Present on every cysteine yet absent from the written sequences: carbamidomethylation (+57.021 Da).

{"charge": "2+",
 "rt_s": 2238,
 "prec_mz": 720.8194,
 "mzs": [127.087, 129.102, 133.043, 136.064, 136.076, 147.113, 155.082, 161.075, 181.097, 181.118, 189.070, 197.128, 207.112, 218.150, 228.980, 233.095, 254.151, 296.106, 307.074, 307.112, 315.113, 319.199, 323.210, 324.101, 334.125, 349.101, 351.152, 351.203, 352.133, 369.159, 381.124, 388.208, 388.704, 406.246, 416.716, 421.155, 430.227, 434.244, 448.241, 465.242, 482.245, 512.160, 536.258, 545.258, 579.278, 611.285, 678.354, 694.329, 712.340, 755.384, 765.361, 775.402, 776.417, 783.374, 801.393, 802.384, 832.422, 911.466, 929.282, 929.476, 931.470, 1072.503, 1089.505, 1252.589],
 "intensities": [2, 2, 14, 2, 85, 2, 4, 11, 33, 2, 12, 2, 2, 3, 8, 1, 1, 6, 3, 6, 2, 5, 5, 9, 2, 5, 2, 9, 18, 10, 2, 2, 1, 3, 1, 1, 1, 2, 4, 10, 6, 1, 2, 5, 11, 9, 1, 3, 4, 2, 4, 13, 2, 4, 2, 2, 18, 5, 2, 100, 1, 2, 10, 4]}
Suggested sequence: GMYCPGPVMETAK
Assignment confidence: firm, 99%
Modifications: only the fixed ones; Formula: C61H97N15O19S3; Monoisotopic mass: 1439.6247 Da; Precursor error: -0.3 ppm; Bond coverage: 11 of 12; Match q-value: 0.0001
Peaks accounted for:
- 147.113: y1
- 218.150: y2
- 319.199: y3
- 448.241: y4
- 579.278: y5
- 678.354: y6
- 775.402: y7
- 388.208: y7^2
- 832.422: y8
- 416.716: y8^2
- 929.476: y9
- 465.242: y9^2
- 1089.505: y10
- 545.258: y10^2
- 189.070: b2
- 352.133: b3
- 512.160: b4
- 129.102: y1-H2O
- 430.227: y4-H2O
- 911.466: y9-H2O
- 536.258: y10-H2O^2
- 334.125: b3-H2O
- 161.075: a2
- 127.087: internal PG-CO
- 155.082: internal PG
- 197.128: internal PV
- 254.151: internal GPV
- 296.106: internal YC-CO
- 315.113: internal CPG
- 324.101: internal YC
- 351.203: internal PGPV
- 421.155: internal YCP
- 482.245: internal PGPVM
- 611.285: internal PGPVME
- 133.043: imm(C(cam))
- 136.076: imm(Y)

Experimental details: Sample details: organism: Metallosphaera javensis; material: whole cells; treatment: none (host monoculture). Cleaved with trypsin. Instrument used: Orbitrap Exploris 480. Fragmentation used: HCD.